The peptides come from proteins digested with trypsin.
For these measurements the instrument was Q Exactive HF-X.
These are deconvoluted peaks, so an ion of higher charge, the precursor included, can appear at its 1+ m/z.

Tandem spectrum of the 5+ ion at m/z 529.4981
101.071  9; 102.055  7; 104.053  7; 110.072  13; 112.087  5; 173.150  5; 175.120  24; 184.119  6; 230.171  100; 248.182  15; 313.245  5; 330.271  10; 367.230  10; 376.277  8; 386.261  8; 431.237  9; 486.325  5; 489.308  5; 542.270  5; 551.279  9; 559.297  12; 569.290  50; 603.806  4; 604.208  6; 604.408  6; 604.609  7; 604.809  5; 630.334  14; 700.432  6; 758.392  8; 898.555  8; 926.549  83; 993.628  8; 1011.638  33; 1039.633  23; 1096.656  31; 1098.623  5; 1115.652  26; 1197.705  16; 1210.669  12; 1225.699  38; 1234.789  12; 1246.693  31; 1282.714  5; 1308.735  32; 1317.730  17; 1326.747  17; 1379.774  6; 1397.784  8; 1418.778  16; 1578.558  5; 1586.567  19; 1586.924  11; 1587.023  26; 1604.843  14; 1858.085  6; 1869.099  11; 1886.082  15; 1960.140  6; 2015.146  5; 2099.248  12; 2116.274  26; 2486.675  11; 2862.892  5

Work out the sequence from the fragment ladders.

Neutral mass 2642.454 Da (precursor m/z 529.4981, 5+).

y series from the C-terminal end, starting value H2O + H+ (19.018):
y1 175.120: +156.102 = R
y3 431.237: +256.117 = tentatively Q + Q
y4 559.297: +128.060 = Q
y5 630.334: +71.037 = A
y6 758.392: +128.058 = Q
y7 1115.652: +357.260 = K(+229.16)
y8 1246.693: +131.041 = M
y9 1317.730: +71.037 = A
y10 1418.778: +101.048 = T
y ion 1604.843: +186.065 = possibly W, or A + D, or E + G
Step from the final y ion to the whole peptide (MH+): 1038.62 = residues left unassigned

Take a proton (1.007) as the start and read the b series from the N-terminus:
b1 367.230: +366.223 = H with the terminal +229.16
b3 569.290: +202.060 = possibly A + M, or D + S
b4 926.549: +357.259 = K(+229.16)
b5 1039.633: +113.084 = L/I
b6 1096.656: +57.023 = G
b7 1225.699: +129.043 = E
b8 1326.747: +101.048 = T
b9 1397.784: +71.037 = A
b11 1886.082: +488.298 = possibly K(+229.16) + M

What the steps support is (tmt)-H(202.060 Da)K(tmt)LGETAMK(tmt)QAQ(256.117 Da)R; they leave the rest open. L is written for L/I.

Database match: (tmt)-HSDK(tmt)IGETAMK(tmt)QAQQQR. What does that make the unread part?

- SD: calculated 202.059, observed 202.060
- QQ: calculated 256.117, observed 256.117
Calculated mass 2642.453 Da; observed 2642.454 Da.

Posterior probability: 99%
Labelled peaks: 175.120 = y1, 431.237 = y3, 559.297 = y4, 630.334 = y5, 758.392 = y6, 1115.652 = y7, 1246.693 = y8, 1317.730 = y9, 1418.778 = y10, 1604.843 = y12, 367.230 = b1, 184.119 = b1^2, 569.290 = b3, 926.549 = b4, 1039.633 = b5, 1096.656 = b6, 1225.699 = b7, 1326.747 = b8, 1397.784 = b9, 1886.082 = b11, 542.270 = y4-NH3, 1098.623 = y7-NH3, 551.279 = b3-H2O, 1308.735 = b8-H2O, 1379.774 = b9-H2O, 898.555 = a4, 1011.638 = a5, 1197.705 = a7, 1858.085 = a11, 486.325 = internal-K(tmt)Q, 489.308 = internal-MK(tmt), 101.071 = immonium Q, 102.055 = immonium E, 104.053 = immonium M, 110.072 = immonium H, 112.087 = immonium R-NH3, 230.171 = intact tag